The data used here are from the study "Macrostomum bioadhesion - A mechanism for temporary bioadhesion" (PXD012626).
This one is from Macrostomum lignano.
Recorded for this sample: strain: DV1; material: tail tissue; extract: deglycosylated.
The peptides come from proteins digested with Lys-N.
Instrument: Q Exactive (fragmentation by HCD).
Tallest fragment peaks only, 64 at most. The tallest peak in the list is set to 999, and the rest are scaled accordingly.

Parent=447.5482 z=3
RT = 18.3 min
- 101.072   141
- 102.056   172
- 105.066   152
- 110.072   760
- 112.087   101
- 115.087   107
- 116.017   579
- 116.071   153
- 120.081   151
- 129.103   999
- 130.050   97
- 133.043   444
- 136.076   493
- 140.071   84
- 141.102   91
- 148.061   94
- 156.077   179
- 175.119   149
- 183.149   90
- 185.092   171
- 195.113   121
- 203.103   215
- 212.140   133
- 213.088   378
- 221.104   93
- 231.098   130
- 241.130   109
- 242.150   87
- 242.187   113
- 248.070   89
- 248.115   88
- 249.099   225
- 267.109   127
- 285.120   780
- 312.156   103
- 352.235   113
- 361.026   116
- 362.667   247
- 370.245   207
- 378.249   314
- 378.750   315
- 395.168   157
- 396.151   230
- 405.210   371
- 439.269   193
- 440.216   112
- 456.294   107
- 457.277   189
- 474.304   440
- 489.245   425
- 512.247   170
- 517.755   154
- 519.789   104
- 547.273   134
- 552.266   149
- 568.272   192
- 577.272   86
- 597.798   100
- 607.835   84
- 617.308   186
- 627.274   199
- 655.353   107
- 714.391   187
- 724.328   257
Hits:
1. KLQSC(+57.02)PDVQHE, probability 0.99
Intensity explained: 39%; Bond coverage: 8 of 10; Neutral mass: 1339.623 Da; Order taken from the database: K1-L2, V8-Q9
Fragment ions: [(148.061, "y1"), (285.120, "y2"), (512.247, "y4"), (627.274, "y5"), (724.328, "y6"), (362.667, "y6++"), (242.187, "b2"), (370.245, "b3"), (457.277, "b4"), (617.308, "b5"), (130.050, "y1-H2O"), (267.109, "y2-H2O"), (395.168, "y3-H2O"), (396.151, "y3-NH3"), (248.115, "y4-NH3++"), (352.235, "b3-H2O"), (439.269, "b4-H2O"), (312.156, "int(PDV)"), (440.216, "int(PDVQ)"), (577.272, "int(PDVQH)"), (101.072, "imm(Q)"), (102.056, "imm(E)"), (110.072, "imm(H)"), (133.043, "imm(C(cam))")]